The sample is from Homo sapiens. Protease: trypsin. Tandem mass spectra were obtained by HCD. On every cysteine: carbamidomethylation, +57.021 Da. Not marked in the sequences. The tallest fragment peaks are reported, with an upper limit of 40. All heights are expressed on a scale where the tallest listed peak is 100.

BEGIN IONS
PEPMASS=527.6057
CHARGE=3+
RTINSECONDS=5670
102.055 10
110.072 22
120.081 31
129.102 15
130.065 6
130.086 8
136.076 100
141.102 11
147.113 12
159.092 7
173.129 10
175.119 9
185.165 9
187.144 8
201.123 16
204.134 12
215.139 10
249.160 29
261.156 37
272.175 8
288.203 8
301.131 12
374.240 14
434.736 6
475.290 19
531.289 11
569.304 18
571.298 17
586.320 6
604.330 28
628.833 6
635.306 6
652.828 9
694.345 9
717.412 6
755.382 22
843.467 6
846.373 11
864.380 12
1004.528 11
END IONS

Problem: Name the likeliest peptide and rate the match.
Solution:
#1 YLYHGQ(+0.98)TLETLGGK [confident]

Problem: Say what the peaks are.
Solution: 136.076 -> imm(Y) | 261.156 -> y3+ | 249.160 -> a2+ | 604.330 -> y6+ | 110.072 -> imm(H) | 475.290 -> y5+ | 571.298 -> y11++ | 129.102 -> y1-H2O+ | 374.240 -> y4+ | 864.380 -> b7+ | 204.134 -> y2+ | 301.131 -> internal YH | 147.113 -> y1+ | 846.373 -> b7-H2O+ | 1004.528 -> y10+ | 215.139 -> internal TL | 102.055 -> imm(E) | 652.828 -> y12++ | 187.144 -> internal TL-CO | 130.086 -> y1-NH3+ | 586.320 -> y6-H2O+ | 717.412 -> y7+

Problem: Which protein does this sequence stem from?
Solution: Transforming growth factor-beta-induced protein ig-h3 (TGFBI, Q15582), residues 448 to 461.